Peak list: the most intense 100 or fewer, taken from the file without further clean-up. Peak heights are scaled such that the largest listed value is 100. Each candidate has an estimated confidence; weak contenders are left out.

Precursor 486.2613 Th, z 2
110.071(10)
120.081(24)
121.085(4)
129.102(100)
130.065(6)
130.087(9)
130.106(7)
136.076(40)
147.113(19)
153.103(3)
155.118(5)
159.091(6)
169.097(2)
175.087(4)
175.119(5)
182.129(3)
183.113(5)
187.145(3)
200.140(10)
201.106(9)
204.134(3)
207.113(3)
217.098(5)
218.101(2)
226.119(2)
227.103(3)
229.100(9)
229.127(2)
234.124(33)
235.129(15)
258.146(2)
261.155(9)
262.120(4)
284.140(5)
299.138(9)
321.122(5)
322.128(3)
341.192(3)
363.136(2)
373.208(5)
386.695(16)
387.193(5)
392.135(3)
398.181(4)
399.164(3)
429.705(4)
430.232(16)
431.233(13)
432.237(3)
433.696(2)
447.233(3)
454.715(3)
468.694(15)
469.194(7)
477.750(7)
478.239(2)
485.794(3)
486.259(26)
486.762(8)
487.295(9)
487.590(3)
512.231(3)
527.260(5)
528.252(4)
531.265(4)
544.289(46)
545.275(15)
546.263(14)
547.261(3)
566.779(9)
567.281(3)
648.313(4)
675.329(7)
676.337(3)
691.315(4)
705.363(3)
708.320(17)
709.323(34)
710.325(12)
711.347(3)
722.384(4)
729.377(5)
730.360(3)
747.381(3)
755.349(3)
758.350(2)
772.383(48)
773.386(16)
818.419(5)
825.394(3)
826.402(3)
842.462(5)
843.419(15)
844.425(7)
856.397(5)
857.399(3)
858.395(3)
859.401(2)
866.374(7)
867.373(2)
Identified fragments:
129.102	y1-H2O
130.087	y1-NH3
130.106	y1-H2O 13C
147.113	y1
159.091	Imm-W
182.129	b2-H2O
183.113	b2-NH3
200.140	b2
261.155	y2
386.695	y6++
387.193	y6++ 13C
398.181	PWN internal
447.233	y3
477.750	precursor-NH3++
486.259	precursor++
486.762	precursor++ 13C
512.231	PMPW internal
527.260	y4-NH3
544.289	y4
675.329	y5
676.337	y5 13C
755.349	y6-NH3
772.383	y6
773.386	y6 13C
843.419	y7
844.425	y7 13C
First choice: KAPMPWNK, secure
PTMs: none | Elemental formula: C45H70N12O10S | Monoisotopic mass: 970.5059 Da | Bonds covered: 7 of 7 | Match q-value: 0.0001 | Protein match: RNA cytosine C(5)-methyltransferase NSUN2 (Nsun2, Q1HFZ0) | Residues: 430-437 | Organism: Mus musculus | Order not shown by the fragments: none

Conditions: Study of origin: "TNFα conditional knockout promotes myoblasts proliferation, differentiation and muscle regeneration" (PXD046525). Origin (species): Mus musculus. Sample conditions: material: primary myoblasts; genotype: floxed control (Tnf flox); time: 2 days differentiation; extract: cytoplasmic protein fraction. Peptides were produced with trypsin as the protease. Precursors were fragmented using HCD; instrument: Orbitrap Exploris 480.